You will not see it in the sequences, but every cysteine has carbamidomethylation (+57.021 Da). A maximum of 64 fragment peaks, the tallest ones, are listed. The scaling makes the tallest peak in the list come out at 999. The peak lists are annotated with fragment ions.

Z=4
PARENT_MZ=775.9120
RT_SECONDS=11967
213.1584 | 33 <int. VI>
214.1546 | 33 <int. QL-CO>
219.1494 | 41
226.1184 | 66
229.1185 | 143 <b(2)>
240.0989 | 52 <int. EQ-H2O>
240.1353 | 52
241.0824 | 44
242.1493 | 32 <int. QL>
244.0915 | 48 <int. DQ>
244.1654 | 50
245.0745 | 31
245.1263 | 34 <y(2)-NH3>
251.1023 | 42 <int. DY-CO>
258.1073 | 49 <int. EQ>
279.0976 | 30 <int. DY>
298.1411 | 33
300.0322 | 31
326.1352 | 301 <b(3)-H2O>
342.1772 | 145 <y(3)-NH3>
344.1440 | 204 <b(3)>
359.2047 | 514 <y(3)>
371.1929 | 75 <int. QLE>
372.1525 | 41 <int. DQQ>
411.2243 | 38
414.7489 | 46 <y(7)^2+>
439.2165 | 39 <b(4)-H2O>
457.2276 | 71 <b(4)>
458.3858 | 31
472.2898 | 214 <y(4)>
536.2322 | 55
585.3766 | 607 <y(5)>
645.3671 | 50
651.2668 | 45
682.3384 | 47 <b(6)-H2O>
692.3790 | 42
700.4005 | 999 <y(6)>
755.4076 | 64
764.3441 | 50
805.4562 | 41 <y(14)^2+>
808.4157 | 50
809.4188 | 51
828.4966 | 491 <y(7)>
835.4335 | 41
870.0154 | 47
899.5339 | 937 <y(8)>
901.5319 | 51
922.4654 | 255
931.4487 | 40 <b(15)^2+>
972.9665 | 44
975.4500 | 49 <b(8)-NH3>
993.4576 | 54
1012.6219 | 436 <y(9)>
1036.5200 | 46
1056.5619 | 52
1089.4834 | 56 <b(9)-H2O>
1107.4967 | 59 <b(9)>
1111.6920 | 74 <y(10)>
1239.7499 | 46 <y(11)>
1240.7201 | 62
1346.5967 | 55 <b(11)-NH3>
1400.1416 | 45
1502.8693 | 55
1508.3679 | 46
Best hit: EVDLKDYEDQQKQLEQVIAKDLLPSR (secure, 99%)
Mods: none
Molecular formula: C135H222N36O47
Calculated monoisotopic mass: 3099.6088 Da
Matched intensity: 79%
Protein match: Fibrinogen alpha chain (FGA, P02671)
Organism: Homo sapiens
Residues the ladder does not order: E1-V2, K5-D9, Q10-K12, Q13-E15, P24-R26

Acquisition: Sample from Homo sapiens. Sample details: material: colon mucosa biopsy; clinical group: rheumatoid arthritis, gastrointestinal healthy; method: label-free LC-MS/MS, Q Exactive Plus, positive DDA. Digestion of the proteins employed trypsin. Fragmentation used: HCD.